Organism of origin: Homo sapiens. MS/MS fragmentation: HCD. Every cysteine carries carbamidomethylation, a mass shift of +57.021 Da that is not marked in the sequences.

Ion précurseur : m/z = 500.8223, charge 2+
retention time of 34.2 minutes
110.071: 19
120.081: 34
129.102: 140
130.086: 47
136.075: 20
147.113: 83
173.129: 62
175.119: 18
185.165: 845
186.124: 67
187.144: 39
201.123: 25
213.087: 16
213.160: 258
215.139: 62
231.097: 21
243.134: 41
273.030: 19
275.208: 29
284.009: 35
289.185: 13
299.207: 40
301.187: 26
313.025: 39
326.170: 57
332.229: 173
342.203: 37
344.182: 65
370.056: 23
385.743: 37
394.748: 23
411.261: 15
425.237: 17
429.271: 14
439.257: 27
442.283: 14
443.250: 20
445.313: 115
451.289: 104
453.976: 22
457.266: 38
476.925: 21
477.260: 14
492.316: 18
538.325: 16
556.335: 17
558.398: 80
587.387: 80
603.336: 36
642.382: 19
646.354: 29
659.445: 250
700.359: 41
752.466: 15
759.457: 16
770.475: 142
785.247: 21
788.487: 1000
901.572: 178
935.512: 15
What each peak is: 129.102 -> y1-H2O; 130.086 -> y1-NH3; 147.113 -> y1; 185.165 -> a2; 186.124 -> int. GK; 187.144 -> int. TL-CO; 213.087 -> int. ET-H2O; 213.160 -> b2; 215.139 -> int. TL; 231.097 -> int. ET; 243.134 -> int. IE; 275.208 -> y2; 299.207 -> int. IGK; 326.170 -> int. IET-H2O; 332.229 -> y3; 342.203 -> b3; 344.182 -> int. IET; 385.743 -> y7-H2O²⁺; 394.748 -> y7²⁺; 425.237 -> b4-H2O; 442.283 -> y8-H2O²⁺; 443.250 -> b4; 445.313 -> y4; 451.289 -> y8²⁺; 457.266 -> int. IETL; 492.316 -> precursor-NH3²⁺; 538.325 -> b5-H2O; 556.335 -> b5; 558.398 -> y5; 659.445 -> y6; 770.475 -> y7-H2O; 788.487 -> y7; 901.572 -> y8
Sequences that fit:
1. VIETLIGKK - 0.99
Molecular formula: C46H85N11O13 | Measured neutral mass: 999.630 Da